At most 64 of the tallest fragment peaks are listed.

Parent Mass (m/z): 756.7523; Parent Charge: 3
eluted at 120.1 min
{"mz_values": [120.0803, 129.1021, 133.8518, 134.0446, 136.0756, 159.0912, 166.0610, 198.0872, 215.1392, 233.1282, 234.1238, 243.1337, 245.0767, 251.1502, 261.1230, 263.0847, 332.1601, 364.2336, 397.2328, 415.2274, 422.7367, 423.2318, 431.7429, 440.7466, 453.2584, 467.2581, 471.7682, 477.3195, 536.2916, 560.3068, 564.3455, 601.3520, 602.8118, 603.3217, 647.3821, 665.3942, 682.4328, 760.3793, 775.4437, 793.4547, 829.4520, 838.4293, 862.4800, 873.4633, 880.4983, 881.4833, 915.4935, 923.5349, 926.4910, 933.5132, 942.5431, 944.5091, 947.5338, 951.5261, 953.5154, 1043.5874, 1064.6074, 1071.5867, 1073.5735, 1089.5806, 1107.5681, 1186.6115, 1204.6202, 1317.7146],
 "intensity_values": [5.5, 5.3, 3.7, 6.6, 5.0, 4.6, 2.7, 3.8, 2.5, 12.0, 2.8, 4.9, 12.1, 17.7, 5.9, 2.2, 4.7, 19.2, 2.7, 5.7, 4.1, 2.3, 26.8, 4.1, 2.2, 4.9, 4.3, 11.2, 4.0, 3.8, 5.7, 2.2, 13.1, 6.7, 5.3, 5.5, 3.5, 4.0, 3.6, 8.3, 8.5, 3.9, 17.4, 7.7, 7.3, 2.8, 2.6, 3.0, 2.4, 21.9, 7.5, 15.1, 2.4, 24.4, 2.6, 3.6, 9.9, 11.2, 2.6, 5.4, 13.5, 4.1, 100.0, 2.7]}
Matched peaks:
134.04 y1
263.08 y2
760.38 y6
873.46 y7
944.51 y8
1107.57 y9
1204.62 y10
602.81 y10^2
1317.71 y11
251.15 b2
364.23 b3
477.32 b4
564.35 b5
665.39 b6
793.45 b7
397.23 b7^2
880.50 b8
440.75 b8^2
951.53 b9
1064.61 b10
245.08 y2-18
926.49 y8-18
1186.61 y10-18
647.38 b6-18
775.44 b7-18
862.48 b8-18
431.74 b8-18^2
933.51 b9-18
467.26 b9-18^2
923.53 a9
215.14 int EL-28
233.13 int PY-28
243.13 int EL
261.12 int PY
332.16 int PYA
136.08 immonium Y
Call: IHLISTQSAIPYALRVELED
Match confidence: probable
Mods: none
Calculated mass: 2267.2161 Da
Precursor mass error: +8.3 ppm
Source protein: Fibrinogen gamma chain (FGG, P02679)
Taxon: Homo sapiens
Specificity: one end was not made by the enzyme
Residues whose order the peaks leave open: I1-H2, R15-L18

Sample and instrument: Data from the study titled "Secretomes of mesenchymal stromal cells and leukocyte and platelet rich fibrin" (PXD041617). Organism of origin: Homo sapiens. Experimental condition: material: L-PRF conditioned medium; extract: conditioned medium, 3 kDa ultrafiltration. The peptides result from digestion with trypsin. Spectra were recorded on LTQ Orbitrap Elite using HCD fragmentation.